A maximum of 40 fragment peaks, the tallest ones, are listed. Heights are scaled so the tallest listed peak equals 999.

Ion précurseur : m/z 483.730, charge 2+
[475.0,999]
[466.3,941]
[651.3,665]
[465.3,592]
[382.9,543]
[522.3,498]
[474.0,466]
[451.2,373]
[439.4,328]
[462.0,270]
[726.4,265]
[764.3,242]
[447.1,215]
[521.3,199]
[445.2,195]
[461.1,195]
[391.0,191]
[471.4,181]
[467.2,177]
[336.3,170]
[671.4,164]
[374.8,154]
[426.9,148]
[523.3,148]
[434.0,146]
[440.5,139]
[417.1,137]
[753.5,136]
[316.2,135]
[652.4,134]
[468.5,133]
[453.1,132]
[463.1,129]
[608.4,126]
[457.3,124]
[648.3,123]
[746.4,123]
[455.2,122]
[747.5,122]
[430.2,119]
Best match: SDIEAFER (confidence 99%)
Modifications: none
Molecular formula: C41H63N11O16
Theoretical neutral mass: 965.4454 Da
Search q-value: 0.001
Observed mass: 965.445 Da
Residues whose order the peaks leave open: S1-D2, F6-R8
Explained peaks:
[475.0,999] [precursor-H2O++]
[466.3,941] [unassigned]
[651.3,665] [y5]
[465.3,592] [unassigned]
[382.9,543] [y6++]
[522.3,498] [y4]
[474.0,466] [unassigned]
[451.2,373] [y3]
[439.4,328] [unassigned]
[462.0,270] [unassigned]
[726.4,265] [unassigned]
[764.3,242] [y6]
[447.1,215] [unassigned]
[521.3,199] [unassigned]
[445.2,195] [b4]
[461.1,195] [unassigned]
[391.0,191] [unassigned]
[471.4,181] [unassigned]
[467.2,177] [unassigned]
[336.3,170] [unassigned]
[671.4,164] [unassigned]
[374.8,154] [unassigned]
[426.9,148] [unassigned]
[523.3,148] [y4 iso1]
[434.0,146] [unassigned]
[440.5,139] [unassigned]
[417.1,137] [unassigned]
[753.5,136] [unassigned]
[316.2,135] [b3]
[652.4,134] [y5 iso1]
[468.5,133] [unassigned]
[453.1,132] [unassigned]
[463.1,129] [unassigned]
[608.4,126] [unassigned]
[457.3,124] [unassigned]
[648.3,123] [unassigned]
[746.4,123] [y6-H2O]
[455.2,122] [unassigned]
[747.5,122] [unassigned]
[430.2,119] [unassigned]

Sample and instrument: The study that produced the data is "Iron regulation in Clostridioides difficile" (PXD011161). Source organism: Clostridioides difficile 050-P50-2011. The sample: material: cells (cytoplasmic proteome); genotype: wild type; treatment: low iron; dose: 0.2 µM iron; time: exponential growth phase; medium: Clostridium difficile minimal medium (CDMM). Digestion protease: trypsin. Acquired on LTQ Orbitrap Elite with CID. Fragment tolerance: 0.5 m/z.